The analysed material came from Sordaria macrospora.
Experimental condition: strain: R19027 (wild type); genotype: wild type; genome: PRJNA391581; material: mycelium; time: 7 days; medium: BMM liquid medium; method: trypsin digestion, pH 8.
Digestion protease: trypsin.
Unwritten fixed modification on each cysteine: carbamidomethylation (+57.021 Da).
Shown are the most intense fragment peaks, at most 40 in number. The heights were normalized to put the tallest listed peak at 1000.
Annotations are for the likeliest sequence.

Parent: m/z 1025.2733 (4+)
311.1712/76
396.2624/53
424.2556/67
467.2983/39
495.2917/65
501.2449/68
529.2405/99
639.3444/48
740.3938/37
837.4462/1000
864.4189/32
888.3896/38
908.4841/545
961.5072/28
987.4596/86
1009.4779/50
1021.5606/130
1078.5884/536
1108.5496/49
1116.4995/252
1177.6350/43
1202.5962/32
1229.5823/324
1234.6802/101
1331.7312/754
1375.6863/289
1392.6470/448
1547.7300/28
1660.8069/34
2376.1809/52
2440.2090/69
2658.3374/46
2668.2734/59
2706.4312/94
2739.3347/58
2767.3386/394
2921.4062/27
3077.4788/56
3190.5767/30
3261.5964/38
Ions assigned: 639.3444 (y5) | 740.3938 (y6 +T) | 837.4462 (y7 +P) | 908.4841 (y8 +A) | 1021.5606 (y9 +I) | 1078.5884 (y10 +G) | 1234.6802 (y12 +GV) | 1331.7312 (y13 +P) | 2706.4312 (y26) | 529.2405 (b4) | 888.3896 (b7 +PDF) | 987.4596 (b8 +V) | 1116.4995 (b9 +E) | 1229.5823 (b10 +L) | 1392.6470 (b11 +Y) | 2668.2734 (b23) | 2767.3386 (b24 +V) | 2921.4062 (b26 +PG) | 3190.5767 (b29 +VGI) | 311.1712 (y5-H2O++) | 501.2449 (a4) | 2739.3347 (a24) | 424.2556 (int PGVGI) | 495.2917 (int PGVGIA)
Interpretation: LYDHPDFVELYPGIVAEEHKSPMVPGVGIAPTYTISR
Reliability: probable, 90%
Close rivals: none in contention
Modifications: none | Formula: C189H285N45O55S | Theoretical neutral mass: 4097.0608 Da | Backbone bonds with an ion: 16 of 36 | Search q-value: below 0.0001 | Source protein: Linoleate diol synthase (SMACR_09193, A0A8S9A3N1) | Residues the ladder does not order: L1-H4, P5-F7, P12-M23, Y33-R37